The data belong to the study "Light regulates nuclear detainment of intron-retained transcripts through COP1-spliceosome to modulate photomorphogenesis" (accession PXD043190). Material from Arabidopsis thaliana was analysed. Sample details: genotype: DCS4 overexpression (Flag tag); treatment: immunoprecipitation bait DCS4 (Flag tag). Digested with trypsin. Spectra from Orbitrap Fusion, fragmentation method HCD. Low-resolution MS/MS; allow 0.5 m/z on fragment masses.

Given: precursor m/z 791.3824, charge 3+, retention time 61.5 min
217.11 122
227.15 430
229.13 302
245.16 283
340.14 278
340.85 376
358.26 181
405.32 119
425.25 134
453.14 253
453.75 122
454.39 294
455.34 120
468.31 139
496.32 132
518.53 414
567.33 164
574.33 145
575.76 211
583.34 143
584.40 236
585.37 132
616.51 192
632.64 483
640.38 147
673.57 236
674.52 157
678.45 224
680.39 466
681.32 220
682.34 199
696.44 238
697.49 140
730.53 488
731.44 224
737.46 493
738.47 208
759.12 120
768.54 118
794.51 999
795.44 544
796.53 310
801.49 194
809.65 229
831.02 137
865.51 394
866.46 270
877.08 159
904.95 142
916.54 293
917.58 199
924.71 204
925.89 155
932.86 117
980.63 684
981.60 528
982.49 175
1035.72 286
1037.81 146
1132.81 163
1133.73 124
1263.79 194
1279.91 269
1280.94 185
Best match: EDPELKPILDEIDAGGPSAM[+15.9949]MK
Estimated probability: 0.50
Close rivals: EDPELKPILDEIDAGGPSAMM[+15.9949]K, 0.50
These differ only in where the modification sits.
Identified fragments, taking the likeliest candidate: 794.51 = y8, 980.63 = y10, 795.44 = y8 isotope, 981.60 = y10 isotope, 737.46 = y7, 680.39 = y6, 518.53 = b9 2+, 865.51 = y9, 340.85 = y6 2+, 1035.72 = b9, 245.16 = b2, 866.46 = y9 isotope, 1279.91 = b11, 584.40 = b5, 809.65 = b15-H2O 2+ or b7, 681.32 = y6 isotope, 738.47 = y7 isotope, 1280.94 = b11 isotope, 1132.81 = b10-H2O, 640.38 = b11 2+, 583.34 = y5, 831.02 = y16 2+, 425.25 = y3, 496.32 = y4, 405.32 = b7 2+